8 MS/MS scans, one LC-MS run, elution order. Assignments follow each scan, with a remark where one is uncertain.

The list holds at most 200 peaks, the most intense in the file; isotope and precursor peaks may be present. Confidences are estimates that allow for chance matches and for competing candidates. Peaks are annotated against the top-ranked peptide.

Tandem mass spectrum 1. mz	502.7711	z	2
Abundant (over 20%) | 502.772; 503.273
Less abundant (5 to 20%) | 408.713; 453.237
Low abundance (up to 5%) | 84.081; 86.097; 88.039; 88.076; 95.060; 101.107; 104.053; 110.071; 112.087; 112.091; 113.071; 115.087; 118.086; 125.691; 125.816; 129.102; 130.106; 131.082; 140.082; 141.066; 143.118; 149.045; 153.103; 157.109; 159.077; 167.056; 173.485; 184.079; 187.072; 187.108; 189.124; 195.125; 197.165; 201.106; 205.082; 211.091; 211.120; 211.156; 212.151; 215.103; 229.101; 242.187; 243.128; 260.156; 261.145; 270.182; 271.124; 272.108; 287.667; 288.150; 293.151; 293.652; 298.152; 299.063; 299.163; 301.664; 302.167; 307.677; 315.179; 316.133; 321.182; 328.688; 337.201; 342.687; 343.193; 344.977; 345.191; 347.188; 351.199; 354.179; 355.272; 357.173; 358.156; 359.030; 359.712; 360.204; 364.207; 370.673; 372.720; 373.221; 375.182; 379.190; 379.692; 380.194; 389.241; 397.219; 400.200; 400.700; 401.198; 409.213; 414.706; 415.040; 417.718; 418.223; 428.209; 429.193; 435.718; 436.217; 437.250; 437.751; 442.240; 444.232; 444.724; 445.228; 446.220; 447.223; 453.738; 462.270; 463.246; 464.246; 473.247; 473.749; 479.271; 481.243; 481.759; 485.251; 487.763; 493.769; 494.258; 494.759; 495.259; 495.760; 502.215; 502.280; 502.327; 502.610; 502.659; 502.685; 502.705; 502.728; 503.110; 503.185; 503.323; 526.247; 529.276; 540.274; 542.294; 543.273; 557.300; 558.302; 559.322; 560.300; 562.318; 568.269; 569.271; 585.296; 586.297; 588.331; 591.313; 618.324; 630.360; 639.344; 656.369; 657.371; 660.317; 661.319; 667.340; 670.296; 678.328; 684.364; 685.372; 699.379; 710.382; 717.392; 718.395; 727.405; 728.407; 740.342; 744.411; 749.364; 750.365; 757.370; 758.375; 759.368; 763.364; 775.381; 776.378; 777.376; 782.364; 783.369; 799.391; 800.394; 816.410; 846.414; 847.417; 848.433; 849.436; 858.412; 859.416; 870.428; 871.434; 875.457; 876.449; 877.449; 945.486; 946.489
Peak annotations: 502.77 -> p(2+), 503.27 -> p(2+) isotope, 408.71 -> b(7)(2+), 494.26 -> p-NH3(2+), 585.30 -> b(5)-NH3, 799.39 -> b(7)-NH3, 409.21 -> b(7)(2+) isotope, 494.76 -> p-NH3(2+) isotope, 848.43 -> y(8), 400.20 -> b(7)-NH3(2+), 446.22 -> b(4), 301.66 -> b(5)(2+), 112.09 -> imm R-NH3, 717.39 -> y(7), 118.09 -> y(1), 800.39 -> b(7)-NH3 isotope, 293.15 -> b(5)-NH3(2+), 418.22 -> a(4), 684.36 -> b(6)-NH3, 870.43 -> b(8)-NH3, 849.44 -> y(8) isotope, 429.19 -> b(4)-NH3, 159.08 -> internal SA, 444.23 -> b(8)(2+), 586.30 -> b(5)-NH3 isotope, 400.70 -> b(7)-NH3(2+) isotope, 493.77 -> p-H2O(2+), 189.12 -> y(2), 215.10 -> b(4)-NH3(2+), 375.18 -> b(3), 88.04 -> imm D, 187.07 -> internal DA, 271.12 -> b(2)-NH3, 288.15 -> b(2), 718.40 -> y(7) isotope, 495.26 -> p-NH3(2+) 2nd isotope, 351.20 -> b(6)(2+), 685.37 -> b(6)-NH3 isotope, 435.72 -> b(8)-NH3(2+), 302.17 -> b(5)(2+) isotope, 342.69 -> b(6)-NH3(2+), 871.43 -> b(8)-NH3 isotope, 447.22 -> b(4) isotope, 315.18 -> internal SAR, 260.16 -> a(2), 542.29 -> y(5)-NH3, 358.16 -> b(3)-NH3, 293.65 -> b(5)-NH3(2+) isotope, 630.36 -> y(6), 495.76 -> p-NH3(2+) 3rd isotope, 428.21 -> b(4)-H2O, 401.20 -> b(7)-NH3(2+) 2nd isotope, 104.05 -> imm M, 131.08 -> internal SA-CO, 347.19 -> a(3), 699.38 -> y(7)-H2O, 436.22 -> b(8)-NH3(2+) isotope, 442.24 -> internal ARVD, 141.07 -> internal SA-H2O, 559.32 -> y(5), 357.17 -> b(3)-H2O
ID: RMSARVDAV, 0.99
Monoisotopic mass: 1003.5233 Da; Precursor error: +4.3 ppm; Intensity explained: 77%; Protein match: Charged multivesicular body protein 1b (CHMP1B, Q7LBR1); Protein's organism: Homo sapiens; Measured neutral mass: 1003.528 Da; Residues the ladder does not order: none

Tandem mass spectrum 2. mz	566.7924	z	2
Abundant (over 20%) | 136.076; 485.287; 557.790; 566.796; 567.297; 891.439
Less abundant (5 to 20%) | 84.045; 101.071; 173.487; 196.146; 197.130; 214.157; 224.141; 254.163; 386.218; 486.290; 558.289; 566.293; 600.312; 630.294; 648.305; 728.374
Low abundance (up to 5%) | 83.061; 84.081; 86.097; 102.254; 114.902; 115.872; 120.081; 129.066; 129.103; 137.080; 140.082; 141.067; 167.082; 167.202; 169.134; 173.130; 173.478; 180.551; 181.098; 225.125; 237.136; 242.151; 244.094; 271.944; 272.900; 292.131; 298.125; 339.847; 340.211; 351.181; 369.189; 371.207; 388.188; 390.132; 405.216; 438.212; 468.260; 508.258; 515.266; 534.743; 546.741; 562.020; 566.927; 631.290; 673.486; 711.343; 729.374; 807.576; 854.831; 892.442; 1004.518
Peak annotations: 566.80 -> p(2+), 485.29 -> y(4), 567.30 -> p(2+) isotope, 136.08 -> imm Y, 557.79 -> p-H2O(2+), 891.44 -> y(7), 630.29 -> b(5)-H2O, 558.29 -> p-H2O(2+) isotope, 486.29 -> y(4) isotope, 214.16 -> a(2), 648.31 -> b(5), 254.16 -> internal PR, 728.37 -> y(6), 224.14 -> b(2)-H2O, 84.05 -> imm Q-NH3, 600.31 -> y(5), 101.07 -> a(1), 86.10 -> imm L/I, 242.15 -> b(2), 292.13 -> internal YQ, 892.44 -> y(7) isotope, 711.34 -> y(6)-NH3, 468.26 -> y(4)-NH3, 1004.52 -> y(8), 369.19 -> internal DPR, 244.09 -> internal QD, 729.37 -> y(6) isotope, 388.19 -> b(3)-NH3, 405.22 -> b(3), 137.08 -> imm Y isotope, 515.27 -> b(4)-H2O, 225.13 -> b(2)-NH3, 371.21 -> y(3)-NH3, 508.26 -> b(8)(2+)
ID: QLYQDPRNV, 0.99
Monoisotopic mass: 1131.5673 Da; Precursor error: +2.6 ppm; Intensity explained: 79%; Measured neutral mass: 1131.570 Da; Residues the ladder does not order: P6-N8

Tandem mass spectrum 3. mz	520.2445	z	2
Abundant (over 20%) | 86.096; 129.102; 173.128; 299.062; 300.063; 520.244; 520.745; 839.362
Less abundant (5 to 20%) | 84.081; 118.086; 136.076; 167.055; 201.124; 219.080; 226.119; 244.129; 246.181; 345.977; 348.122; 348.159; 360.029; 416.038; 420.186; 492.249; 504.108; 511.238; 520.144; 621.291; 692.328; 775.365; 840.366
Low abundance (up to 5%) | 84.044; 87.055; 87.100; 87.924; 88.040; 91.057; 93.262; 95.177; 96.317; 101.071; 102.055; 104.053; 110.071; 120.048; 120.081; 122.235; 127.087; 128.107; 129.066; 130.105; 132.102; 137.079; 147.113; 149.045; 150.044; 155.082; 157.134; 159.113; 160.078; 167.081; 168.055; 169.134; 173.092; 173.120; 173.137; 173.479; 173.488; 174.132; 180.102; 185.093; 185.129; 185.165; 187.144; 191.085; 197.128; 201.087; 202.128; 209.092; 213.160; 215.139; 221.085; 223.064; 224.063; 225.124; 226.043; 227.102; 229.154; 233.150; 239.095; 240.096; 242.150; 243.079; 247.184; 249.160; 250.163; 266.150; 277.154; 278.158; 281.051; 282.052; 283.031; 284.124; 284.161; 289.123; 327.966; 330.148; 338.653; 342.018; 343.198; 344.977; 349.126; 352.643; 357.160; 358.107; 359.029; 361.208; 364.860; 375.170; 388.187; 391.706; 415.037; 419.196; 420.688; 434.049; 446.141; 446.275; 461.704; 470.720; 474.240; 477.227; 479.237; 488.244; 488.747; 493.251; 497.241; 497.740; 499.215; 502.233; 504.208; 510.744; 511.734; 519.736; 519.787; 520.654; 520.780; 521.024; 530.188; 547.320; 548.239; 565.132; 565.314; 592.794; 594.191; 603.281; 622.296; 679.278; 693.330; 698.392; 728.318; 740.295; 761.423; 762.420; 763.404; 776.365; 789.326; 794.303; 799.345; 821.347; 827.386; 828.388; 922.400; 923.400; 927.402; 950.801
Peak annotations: 520.24 -> p(2+), 173.13 -> a(2), 520.75 -> p(2+) isotope, 839.36 -> y(7), 86.10 -> imm L/I, 692.33 -> y(6), 201.12 -> b(2), 84.08 -> imm K-NH3, 840.37 -> y(7) isotope, 420.19 -> y(7)(2+), 246.18 -> y(2), 621.29 -> y(5), 775.37 -> y(7)-CH4SO, 492.25 -> y(4), 118.09 -> y(1), 348.12 -> internal M[Oxidation]AE, 348.16 -> b(3), 511.24 -> p-H2O(2+), 488.24 -> p-CH4SO(2+), 361.21 -> y(3), 922.40 -> b(8), 693.33 -> y(6) isotope, 461.70 -> b(8)(2+), 548.24 -> b(5), 284.16 -> b(3)-CH4SO, 388.19 -> y(7)-CH4SO(2+), 420.69 -> y(7)(2+) isotope, 102.06 -> imm E, 794.30 -> b(7), 84.04 -> imm E-H2O, 375.17 -> internal MDK, 679.28 -> b(6), 104.05 -> imm M, 488.75 -> p-CH4SO(2+) isotope, 776.37 -> y(7)-CH4SO isotope, 419.20 -> b(4), 923.40 -> b(8) isotope, 229.15 -> y(2)-NH3, 821.35 -> y(7)-H2O, 493.25 -> y(4) isotope, 330.15 -> b(3)-H2O, 603.28 -> y(5)-H2O, 349.13 -> internal M[Oxidation]AE isotope, 622.30 -> y(5) isotope, 343.20 -> y(3)-H2O, 87.10 -> imm L/I isotope, 474.24 -> y(4)-H2O, 88.04 -> imm D, 202.13 -> b(2) isotope, 247.18 -> y(2) isotope
ID: SLM[Oxidation]AEMDKV, 0.99
Monoisotopic mass: 1038.4726 Da; Precursor error: +1.8 ppm; Intensity explained: 53%; Protein match: SPATS2-like protein (SPATS2L, Q9NUQ6); Protein's organism: Homo sapiens; Measured neutral mass: 1038.474 Da; Residues the ladder does not order: S1-L2

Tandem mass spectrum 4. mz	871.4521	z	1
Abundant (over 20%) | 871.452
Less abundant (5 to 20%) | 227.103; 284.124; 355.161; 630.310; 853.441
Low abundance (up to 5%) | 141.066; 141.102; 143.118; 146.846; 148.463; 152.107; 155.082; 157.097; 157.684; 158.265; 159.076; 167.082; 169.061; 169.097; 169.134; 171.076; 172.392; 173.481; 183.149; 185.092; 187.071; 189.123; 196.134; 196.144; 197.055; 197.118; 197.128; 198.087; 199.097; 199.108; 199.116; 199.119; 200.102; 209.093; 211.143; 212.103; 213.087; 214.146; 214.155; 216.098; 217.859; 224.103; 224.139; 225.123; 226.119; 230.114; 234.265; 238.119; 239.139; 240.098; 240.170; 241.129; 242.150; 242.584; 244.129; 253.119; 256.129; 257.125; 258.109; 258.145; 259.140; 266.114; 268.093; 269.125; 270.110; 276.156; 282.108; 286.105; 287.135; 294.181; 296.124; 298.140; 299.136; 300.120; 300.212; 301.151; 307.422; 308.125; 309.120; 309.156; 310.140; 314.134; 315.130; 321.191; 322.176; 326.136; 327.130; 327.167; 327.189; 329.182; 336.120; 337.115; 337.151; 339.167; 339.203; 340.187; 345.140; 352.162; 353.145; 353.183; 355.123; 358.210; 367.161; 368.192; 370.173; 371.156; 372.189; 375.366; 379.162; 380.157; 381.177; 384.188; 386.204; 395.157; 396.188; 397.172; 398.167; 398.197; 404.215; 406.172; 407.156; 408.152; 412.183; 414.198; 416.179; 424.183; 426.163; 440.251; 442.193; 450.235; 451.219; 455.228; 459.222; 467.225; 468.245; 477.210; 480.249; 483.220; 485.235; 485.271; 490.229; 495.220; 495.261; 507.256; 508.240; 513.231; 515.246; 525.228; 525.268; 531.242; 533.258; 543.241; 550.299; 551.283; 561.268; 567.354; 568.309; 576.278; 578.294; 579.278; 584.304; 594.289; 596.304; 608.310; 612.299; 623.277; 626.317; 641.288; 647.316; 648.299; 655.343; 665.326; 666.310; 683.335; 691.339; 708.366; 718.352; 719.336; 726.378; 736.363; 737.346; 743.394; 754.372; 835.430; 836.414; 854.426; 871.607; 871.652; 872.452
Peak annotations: 871.45 -> p, 630.31 -> y(7), 284.12 -> internal PEG, 355.16 -> internal PEGA, 853.44 -> p-H2O, 442.19 -> internal PEGAS, 754.37 -> b(8), 513.23 -> internal PEGASA, 214.16 -> a(2), 508.24 -> b(5)-NH3, 612.30 -> y(7)-H2O, 579.28 -> b(6)-NH3, 596.30 -> b(6), 683.34 -> b(7), 854.43 -> p-NH3, 322.18 -> internal LPE-H2O, 242.15 -> b(2), 216.10 -> internal GAS, 198.09 -> internal GAS-H2O, 287.14 -> internal GASA, 736.36 -> b(8)-H2O, 404.22 -> y(5), 666.31 -> b(7)-NH3, 568.31 -> a(6), 451.22 -> b(4)-NH3, 578.29 -> b(6)-H2O, 468.25 -> b(4), 386.20 -> y(5)-H2O, 189.12 -> y(2), 665.33 -> b(7)-H2O, 450.24 -> b(4)-H2O, 339.20 -> b(3), 737.35 -> b(8)-NH3, 266.11 -> internal PEG-H2O, 212.10 -> internal ASA-H2O, 872.45 -> p isotope, 743.39 -> y(8), 276.16 -> y(3), 525.27 -> b(5), 258.11 -> internal EGA, 533.26 -> y(6), 240.10 -> internal EGA-H2O, 230.11 -> internal ASA, 507.26 -> b(5)-H2O, 345.14 -> internal EGAS, 655.34 -> a(7), 726.38 -> a(8), 440.25 -> a(4), 329.18 -> y(4)-H2O, 515.25 -> y(6)-H2O, 258.15 -> y(3)-H2O, 340.19 -> internal LPE
ID: QLPEGASAV, 0.99
Monoisotopic mass: 870.4447 Da; Precursor error: +0.1 ppm; Intensity explained: 76%; Protein match: Charged multivesicular body protein 1a (CHMP1A, Q9HD42); Protein's organism: Homo sapiens; Measured neutral mass: 870.445 Da; Residues the ladder does not order: none

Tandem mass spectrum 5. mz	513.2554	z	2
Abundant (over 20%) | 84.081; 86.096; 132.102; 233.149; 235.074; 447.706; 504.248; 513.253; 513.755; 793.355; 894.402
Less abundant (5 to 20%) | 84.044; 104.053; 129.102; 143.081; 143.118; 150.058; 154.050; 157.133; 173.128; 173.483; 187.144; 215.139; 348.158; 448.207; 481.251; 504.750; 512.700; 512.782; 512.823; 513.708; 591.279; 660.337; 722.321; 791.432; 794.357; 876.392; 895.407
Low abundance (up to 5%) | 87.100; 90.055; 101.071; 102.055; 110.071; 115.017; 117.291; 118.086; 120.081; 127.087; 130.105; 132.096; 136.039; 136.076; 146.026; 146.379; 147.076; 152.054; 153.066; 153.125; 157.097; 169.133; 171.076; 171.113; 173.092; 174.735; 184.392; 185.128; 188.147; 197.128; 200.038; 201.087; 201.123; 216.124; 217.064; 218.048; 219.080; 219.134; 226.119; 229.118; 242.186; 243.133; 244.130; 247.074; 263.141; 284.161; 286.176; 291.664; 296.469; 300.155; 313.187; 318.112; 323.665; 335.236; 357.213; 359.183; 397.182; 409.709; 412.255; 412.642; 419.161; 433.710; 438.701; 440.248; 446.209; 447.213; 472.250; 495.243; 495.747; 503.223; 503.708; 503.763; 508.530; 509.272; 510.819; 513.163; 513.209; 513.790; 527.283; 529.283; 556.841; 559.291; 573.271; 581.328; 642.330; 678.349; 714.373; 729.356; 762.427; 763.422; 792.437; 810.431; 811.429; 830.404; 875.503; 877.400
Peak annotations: 513.25 -> p(2+), 86.10 -> imm L/I, 504.25 -> p-H2O(2+), 132.10 -> y(1), 513.76 -> p(2+) isotope, 894.40 -> b(8), 793.36 -> b(7), 233.15 -> y(2), 447.71 -> b(8)(2+), 235.07 -> b(2), 84.08 -> imm K-NH3, 504.75 -> p-H2O(2+) isotope, 791.43 -> y(7), 895.41 -> b(8) isotope, 794.36 -> b(7) isotope, 876.39 -> b(8)-H2O, 448.21 -> b(8)(2+) isotope, 215.14 -> y(2)-H2O, 348.16 -> b(3), 660.34 -> y(6)-H2O, 591.28 -> b(5), 481.25 -> p-CH4SO(2+), 722.32 -> b(6), 104.05 -> imm M, 678.35 -> y(6), 171.08 -> b(2)-CH4SO, 729.36 -> b(7)-CH4SO, 830.40 -> b(8)-CH4SO, 438.70 -> b(8)-H2O(2+), 242.19 -> internal LK, 318.11 -> internal DMA, 286.18 -> y(3)-H2O, 792.44 -> y(7) isotope, 527.28 -> b(5)-CH4SO, 173.09 -> internal AT, 877.40 -> b(8)-H2O isotope, 357.21 -> internal LKD, 284.16 -> b(3)-CH4SO, 247.07 -> internal DM, 446.21 -> internal KDMA, 87.10 -> imm L/I isotope, 397.18 -> b(7)(2+), 419.16 -> internal DMAT, 573.27 -> b(5)-H2O, 217.06 -> b(2)-H2O, 412.26 -> b(4)-CH4SO, 219.08 -> internal DM-CO, 244.13 -> internal KD
ID: SM[Oxidation]LKDMATI, 0.99
Monoisotopic mass: 1024.4933 Da; Precursor error: +2.9 ppm; Intensity explained: 67%; Protein match: Serine/threonine-protein kinase/endoribonuclease IRE1 (ERN1, O75460); Protein's organism: Homo sapiens; Measured neutral mass: 1024.496 Da; Residues the ladder does not order: S1-M2, K4-D5

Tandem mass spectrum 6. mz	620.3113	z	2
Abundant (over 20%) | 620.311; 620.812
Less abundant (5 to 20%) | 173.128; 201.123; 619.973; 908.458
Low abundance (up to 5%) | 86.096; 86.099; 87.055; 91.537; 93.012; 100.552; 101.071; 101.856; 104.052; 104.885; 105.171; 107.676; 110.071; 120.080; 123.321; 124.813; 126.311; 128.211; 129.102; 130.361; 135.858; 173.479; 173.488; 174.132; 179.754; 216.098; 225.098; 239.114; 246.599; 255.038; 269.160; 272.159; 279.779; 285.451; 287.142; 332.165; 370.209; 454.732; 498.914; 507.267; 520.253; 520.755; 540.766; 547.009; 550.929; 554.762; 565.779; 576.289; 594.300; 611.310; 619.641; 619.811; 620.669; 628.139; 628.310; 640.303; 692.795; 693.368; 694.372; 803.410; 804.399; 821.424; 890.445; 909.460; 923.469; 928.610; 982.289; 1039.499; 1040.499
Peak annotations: 620.31 -> p(2+), 620.81 -> p(2+) isotope, 173.13 -> a(2), 201.12 -> b(2), 908.46 -> y(8), 1039.50 -> y(9), 104.05 -> imm M, 594.30 -> y(5), 86.10 -> imm L/I, 110.07 -> imm H, 693.37 -> y(6), 520.25 -> y(9)(2+), 269.16 -> y(2), 554.76 -> b(10)(2+), 370.21 -> y(3), 225.10 -> internal SH, 909.46 -> y(8) isotope, 239.11 -> internal HT, 216.10 -> internal SQ, 520.76 -> y(9)(2+) isotope, 1040.50 -> y(9) isotope, 576.29 -> y(5)-H2O, 611.31 -> p-H2O(2+), 454.73 -> y(8)(2+), 803.41 -> y(7)-H2O, 804.40 -> y(7)-NH3, 101.07 -> imm Q, 821.42 -> y(7), 890.45 -> y(8)-H2O, 694.37 -> y(6) isotope, 332.17 -> b(3), 174.13 -> a(2) isotope, 507.27 -> y(4), 628.31 -> b(6)-H2O
ID: SLMSQVSHTHL, 0.99
Monoisotopic mass: 1238.6078 Da; Precursor error: +0.2 ppm; Intensity explained: 85%; Protein match: Non-receptor tyrosine-protein kinase TYK2 (TYK2, P29597); Protein's organism: Homo sapiens; Measured neutral mass: 1238.608 Da; Residues the ladder does not order: S1-L2

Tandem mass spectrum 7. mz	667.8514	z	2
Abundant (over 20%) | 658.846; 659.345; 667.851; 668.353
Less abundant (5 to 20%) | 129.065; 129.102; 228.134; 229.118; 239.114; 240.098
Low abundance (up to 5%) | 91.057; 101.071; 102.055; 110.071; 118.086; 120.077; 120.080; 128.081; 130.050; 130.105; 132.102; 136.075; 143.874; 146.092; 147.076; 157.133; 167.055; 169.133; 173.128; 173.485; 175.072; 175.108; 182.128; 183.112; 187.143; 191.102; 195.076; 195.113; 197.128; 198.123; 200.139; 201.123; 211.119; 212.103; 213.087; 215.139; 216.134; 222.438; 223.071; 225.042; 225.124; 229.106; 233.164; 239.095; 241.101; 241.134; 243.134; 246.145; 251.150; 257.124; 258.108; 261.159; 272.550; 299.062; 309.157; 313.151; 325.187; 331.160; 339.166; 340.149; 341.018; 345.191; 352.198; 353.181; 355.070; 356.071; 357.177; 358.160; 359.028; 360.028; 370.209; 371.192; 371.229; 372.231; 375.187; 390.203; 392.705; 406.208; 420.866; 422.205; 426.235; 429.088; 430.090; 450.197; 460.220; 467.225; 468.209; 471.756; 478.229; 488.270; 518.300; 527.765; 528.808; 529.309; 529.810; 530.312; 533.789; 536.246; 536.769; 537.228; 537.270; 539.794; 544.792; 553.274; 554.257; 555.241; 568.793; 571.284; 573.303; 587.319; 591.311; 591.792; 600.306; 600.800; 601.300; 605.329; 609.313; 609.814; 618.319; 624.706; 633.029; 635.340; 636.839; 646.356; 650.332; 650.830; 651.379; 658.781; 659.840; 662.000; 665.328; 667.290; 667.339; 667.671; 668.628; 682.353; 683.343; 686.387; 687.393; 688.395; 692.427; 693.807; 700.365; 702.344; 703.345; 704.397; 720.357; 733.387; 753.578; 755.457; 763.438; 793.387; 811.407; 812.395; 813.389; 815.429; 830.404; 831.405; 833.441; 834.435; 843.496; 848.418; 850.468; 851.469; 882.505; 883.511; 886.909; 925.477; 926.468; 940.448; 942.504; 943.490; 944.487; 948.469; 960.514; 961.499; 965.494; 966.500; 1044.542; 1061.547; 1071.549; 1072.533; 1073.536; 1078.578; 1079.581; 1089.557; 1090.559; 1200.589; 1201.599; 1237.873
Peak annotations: 667.85 -> p(2+), 668.35 -> p(2+) isotope, 658.85 -> p-H2O(2+), 659.35 -> p-H2O(2+) isotope, 240.10 -> b(2)-NH3, 228.13 -> y(2)-H2O, 229.12 -> y(2)-NH3, 239.11 -> b(2)-H2O, 943.49 -> b(8)-NH3, 246.15 -> y(2), 830.40 -> b(7)-NH3, 1072.53 -> b(9)-NH3, 120.08 -> imm F, 609.31 -> b(10)(2+), 467.23 -> b(4)-H2O, 1078.58 -> y(9), 850.47 -> y(7), 257.12 -> b(2), 965.49 -> y(8), 101.07 -> a(1), 600.80 -> b(10)-NH3(2+), 353.18 -> b(3)-NH3, 118.09 -> y(1), 555.24 -> b(5)-NH3, 833.44 -> y(7)-NH3, 216.13 -> internal SK, 1079.58 -> y(9) isotope, 233.16 -> internal FL-CO, 1073.54 -> b(9)-NH3 isotope, 944.49 -> b(8)-NH3 isotope, 352.20 -> b(3)-H2O, 942.50 -> b(8)-H2O, 468.21 -> b(4)-NH3, 1089.56 -> b(9), 102.06 -> imm E, 536.77 -> b(9)-NH3(2+), 375.19 -> y(3), 358.16 -> y(3)-NH3, 261.16 -> internal FL, 831.41 -> b(7)-NH3 isotope, 763.44 -> y(6), 258.11 -> internal EQ, 601.30 -> b(10)-NH3(2+) isotope, 682.35 -> b(6)-H2O, 478.23 -> internal DSKF, 948.47 -> y(8)-NH3, 609.81 -> b(10)(2+) isotope, 370.21 -> b(3), 1090.56 -> b(9) isotope, 554.26 -> b(5)-H2O, 243.13 -> internal LE, 600.31 -> b(10)-H2O(2+), 313.15 -> internal DSK-H2O, 1071.55 -> b(9)-H2O, 371.19 -> internal LEQ, 357.18 -> y(3)-H2O, 966.50 -> y(8) isotope, 960.51 -> b(8), 198.12 -> internal SK-H2O, 518.30 -> internal KFLE, 537.27 -> b(9)-NH3(2+) isotope, 331.16 -> internal DSK, 215.14 -> internal LE-CO, 1061.55 -> y(9)-NH3, 471.76 -> b(8)-H2O(2+), 241.10 -> b(2)-NH3 isotope, 1201.60 -> b(10)-NH3 isotope, 390.20 -> internal FLE, 225.12 -> internal LE-H2O, 635.34 -> y(5), 1200.59 -> b(10)-NH3, 851.47 -> y(7) isotope, 488.27 -> y(4), 700.37 -> b(6), 539.79 -> y(9)(2+), 618.32 -> y(5)-NH3
ID: QQLDSKFLEQV, 0.99
Monoisotopic mass: 1333.6878 Da; Precursor error: +0.3 ppm; Intensity explained: 72%; Protein match: Signal transducer and activator of transcription 1-alpha/beta (STAT1, P42224); Protein's organism: Homo sapiens; Measured neutral mass: 1333.688 Da; Residues the ladder does not order: none

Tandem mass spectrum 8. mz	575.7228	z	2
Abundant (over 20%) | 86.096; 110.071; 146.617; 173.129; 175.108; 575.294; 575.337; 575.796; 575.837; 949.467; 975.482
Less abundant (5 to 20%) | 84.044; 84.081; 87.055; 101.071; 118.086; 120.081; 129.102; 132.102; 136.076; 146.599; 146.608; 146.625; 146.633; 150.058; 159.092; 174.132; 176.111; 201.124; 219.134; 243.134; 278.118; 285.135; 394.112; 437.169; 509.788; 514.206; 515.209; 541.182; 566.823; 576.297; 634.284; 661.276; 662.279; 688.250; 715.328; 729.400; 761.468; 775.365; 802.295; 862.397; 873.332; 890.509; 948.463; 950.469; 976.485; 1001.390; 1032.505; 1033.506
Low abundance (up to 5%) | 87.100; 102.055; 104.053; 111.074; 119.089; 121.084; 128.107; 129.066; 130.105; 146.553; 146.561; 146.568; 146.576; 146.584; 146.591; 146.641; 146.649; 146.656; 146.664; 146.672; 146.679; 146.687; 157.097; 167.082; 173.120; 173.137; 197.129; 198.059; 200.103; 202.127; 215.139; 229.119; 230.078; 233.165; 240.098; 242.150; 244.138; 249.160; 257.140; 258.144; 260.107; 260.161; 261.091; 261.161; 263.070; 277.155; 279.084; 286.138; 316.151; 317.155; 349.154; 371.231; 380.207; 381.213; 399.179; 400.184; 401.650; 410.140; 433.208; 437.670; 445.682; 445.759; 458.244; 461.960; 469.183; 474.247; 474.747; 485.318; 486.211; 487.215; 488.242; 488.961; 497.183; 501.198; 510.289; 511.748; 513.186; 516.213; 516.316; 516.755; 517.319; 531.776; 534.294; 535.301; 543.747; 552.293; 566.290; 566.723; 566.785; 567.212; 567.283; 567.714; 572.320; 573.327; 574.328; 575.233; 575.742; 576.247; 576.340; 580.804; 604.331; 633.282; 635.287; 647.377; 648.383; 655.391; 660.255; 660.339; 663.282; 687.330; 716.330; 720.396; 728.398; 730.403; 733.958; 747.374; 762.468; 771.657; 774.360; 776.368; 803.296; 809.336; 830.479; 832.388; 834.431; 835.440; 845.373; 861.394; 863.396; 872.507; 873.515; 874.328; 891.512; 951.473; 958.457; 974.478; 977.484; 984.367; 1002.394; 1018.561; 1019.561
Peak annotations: 120.08 -> imm F, 802.30 -> b(6), 150.06 -> y(1), 541.18 -> b(4), 87.06 -> imm N, 84.04 -> imm Q-NH3, 873.33 -> b(7), 394.11 -> b(3), 101.07 -> imm Q, 1001.39 -> b(8), 688.25 -> b(5), 278.12 -> y(2), 260.11 -> y(2)-H2O, 104.05 -> imm M, 279.08 -> b(2), 803.30 -> b(6) isotope, 261.09 -> y(2)-NH3, 513.19 -> a(4), 1002.39 -> b(8) isotope, 121.08 -> imm F isotope, 349.15 -> y(3), 984.37 -> b(8)-NH3, 566.72 -> p-H2O(2+), 874.33 -> b(7) isotope, 660.26 -> a(5), 567.21 -> p-NH3(2+), 809.34 -> b(7)-CH4SO
ID: MM[Oxidation]DFFNAQM, 0.45; or M[Oxidation]MDFFNAQM, 0.40
These differ only in where the modification sits.
Protein match: Splicing factor U2AF 65 kDa subunit (U2AF2, P26368); Protein's organism: Homo sapiens; Measured neutral mass: 1149.431 Da
Probable co-eluting peptide: SLDNFHFIGV/2 at m/z 574.79, with 118.09 -> y(1), 175.11 -> y(2), 201.12 -> b(2), 316.15 -> b(3), 572.32 -> y(5), 861.39 -> b(7), 948.46 -> y(8), 974.48 -> b(8)

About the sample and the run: Sample source (organism): Homo sapiens. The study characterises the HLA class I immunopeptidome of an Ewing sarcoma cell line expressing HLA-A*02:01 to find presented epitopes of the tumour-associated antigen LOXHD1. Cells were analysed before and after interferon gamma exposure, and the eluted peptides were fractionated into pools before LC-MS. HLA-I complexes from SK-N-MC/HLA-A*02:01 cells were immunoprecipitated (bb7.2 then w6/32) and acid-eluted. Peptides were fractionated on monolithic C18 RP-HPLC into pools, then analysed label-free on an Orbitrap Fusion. Experimental condition: run type: fraction series; strain: SK-N-MC expressing HLA-A*02:01; material: cells; health: Ewing sarcoma; treatment: interferon gamma; dose: 100 IU/mL; time: 24 h; extract: HLA class I peptides (bb7.2 immunoprecipitation); fraction: 2. Digestion enzyme: none used. Fragmentation was carried out by HCD, with Orbitrap Fusion as the instrument.